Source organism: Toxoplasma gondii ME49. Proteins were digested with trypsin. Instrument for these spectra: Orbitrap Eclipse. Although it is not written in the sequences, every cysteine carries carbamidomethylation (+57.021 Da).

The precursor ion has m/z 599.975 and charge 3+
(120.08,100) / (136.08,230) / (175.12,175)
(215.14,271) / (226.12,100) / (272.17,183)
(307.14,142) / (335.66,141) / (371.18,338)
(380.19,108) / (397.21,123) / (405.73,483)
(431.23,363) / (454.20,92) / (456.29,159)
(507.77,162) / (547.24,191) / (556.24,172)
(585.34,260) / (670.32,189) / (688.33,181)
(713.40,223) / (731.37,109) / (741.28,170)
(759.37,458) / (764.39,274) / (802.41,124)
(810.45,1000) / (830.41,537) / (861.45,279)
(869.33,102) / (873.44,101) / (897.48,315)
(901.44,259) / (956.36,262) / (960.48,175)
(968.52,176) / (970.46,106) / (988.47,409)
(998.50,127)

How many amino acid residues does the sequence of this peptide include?
The peptide has 17 residues.

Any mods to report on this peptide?
The answer is no.

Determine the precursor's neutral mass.
Subtract 1.00728 from the m/z and multiply the result by 3: 1796.903 Da.

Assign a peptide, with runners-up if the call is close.
* RTEEATAAASPQEALPR: 0.99

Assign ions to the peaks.
175.12 y1, 226.12 int PQ, 272.17 y2, 335.66 b6-H2O^2+, 371.18 b7-H2O^2+, 380.19 b7^2+, 397.21 y7-NH3^2+, 405.73 y7^2+, 456.29 y4, 585.34 y5, 670.32 b6-H2O, 688.33 b6, 713.40 y6, 731.37 a7, 759.37 b7, 802.41 a8, 810.45 y7, 830.41 b8, 873.44 a9, 897.48 y8, 901.44 b9, 960.48 a10, 968.52 y9, 970.46 b10-H2O, 988.47 b10

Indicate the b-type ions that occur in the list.
b6, b7, b8, b9 and b10.

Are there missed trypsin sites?
Missed cleavages: 1; C-terminal to R1.

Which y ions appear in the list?
y1, y2, y4, y5, y6, y7, y8 and y9.

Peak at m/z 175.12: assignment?
The peak at m/z 175.12 is assigned to y1, which represents the last residue (R), charge 1+.